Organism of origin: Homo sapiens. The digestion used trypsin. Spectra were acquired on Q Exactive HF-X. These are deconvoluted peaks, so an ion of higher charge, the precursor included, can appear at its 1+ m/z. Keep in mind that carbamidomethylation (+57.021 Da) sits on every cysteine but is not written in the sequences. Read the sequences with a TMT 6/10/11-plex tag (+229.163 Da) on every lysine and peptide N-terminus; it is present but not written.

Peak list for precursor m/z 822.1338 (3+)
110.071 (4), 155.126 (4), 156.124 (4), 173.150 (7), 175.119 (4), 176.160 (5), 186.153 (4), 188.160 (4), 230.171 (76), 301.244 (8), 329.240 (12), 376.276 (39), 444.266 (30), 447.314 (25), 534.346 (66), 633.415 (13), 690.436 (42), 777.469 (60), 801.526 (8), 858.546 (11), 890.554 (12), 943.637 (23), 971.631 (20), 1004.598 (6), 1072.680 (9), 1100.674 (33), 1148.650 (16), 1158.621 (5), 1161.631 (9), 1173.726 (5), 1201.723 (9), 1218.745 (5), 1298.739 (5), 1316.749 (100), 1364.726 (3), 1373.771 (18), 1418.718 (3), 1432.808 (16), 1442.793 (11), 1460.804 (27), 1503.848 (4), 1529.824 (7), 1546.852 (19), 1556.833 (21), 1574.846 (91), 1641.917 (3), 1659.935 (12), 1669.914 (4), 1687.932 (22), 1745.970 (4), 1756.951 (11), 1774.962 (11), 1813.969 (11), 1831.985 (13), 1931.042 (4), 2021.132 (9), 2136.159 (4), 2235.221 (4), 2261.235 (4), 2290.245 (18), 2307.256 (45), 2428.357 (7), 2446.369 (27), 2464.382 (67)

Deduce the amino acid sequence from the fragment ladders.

At charge 3+, a precursor m/z of 822.1338 gives a neutral mass of 2463.380 Da.

The y-ion series, read from the C-terminus, with a start of 19.018 (water plus a proton):
y1 376.276: +357.258 = K(+229.16)
y2 447.314: +71.038 = A
y3 534.346: +87.032 = S
y4 633.415: +99.069 = V
y5 690.436: +57.021 = G
y6 777.469: +87.033 = S
y7 890.554: +113.085 = L/I
y8 1004.598: +114.044 = N
y10 1148.650: +144.052 = a gap that fits G + S (order open)
y12 1364.726: +216.076 = a gap that fits D + T, or E + S (order open)
y 2021.132: +656.406 = a gap, not read here
y 2136.159: +115.027 = D
Last y -> MH+ (whole peptide): 328.23 = V with the terminal +229.16

The b ladder begins at 1.007 (a proton) and is read from the N-terminus:
b1 329.240: +328.233 = V with the terminal +229.16
b2 444.266: +115.026 = D
b3 801.526: +357.260 = K(+229.16)
b4 858.546: +57.020 = G
b5 971.631: +113.085 = L/I
b6 1100.674: +129.043 = E
b7 1201.723: +101.049 = T
b8 1316.749: +115.026 = D
b9 1373.771: +57.022 = G
b10 1460.804: +87.033 = S
b11 1574.846: +114.042 = N
b12 1687.932: +113.086 = L/I
b13 1774.962: +87.030 = S
b14 1831.985: +57.023 = G
b15 1931.042: +99.057 = V
The whole peptide (MH+ - H2O) lies 515.33 above the last b ion, matching a gap, not read here

The matched peptide is VDKGIETDGSNLSGVSAK, calculated mass 2463.379 Da. Caveat: nothing in these steps tells L from I.

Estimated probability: 99%
Ion assignments:
mz,ion
230.17,intact tag
301.24,a1
329.24,b1
376.28,y1
444.27,b2
447.31,y2
534.35,y3
633.42,y4
690.44,y5
777.47,y6
801.53,b3
858.55,b4
890.55,y7
943.64,a5
971.63,b5
1004.60,y8
1072.68,a6
1100.67,b6
1148.65,y10
1173.73,a7
1201.72,b7
1298.74,b8-H2O
1316.75,b8
1364.73,y12
1373.77,b9
1432.81,a10
1442.79,b10-H2O
1460.80,b10
1546.85,a11
1556.83,b11-H2O
1574.85,b11
1659.94,a12
1669.91,b12-H2O
1687.93,b12
1756.95,b13-H2O
1774.96,b13
1813.97,b14-H2O
1831.99,b14
1931.04,b15
2021.13,y16
2136.16,y17
2464.38,precursor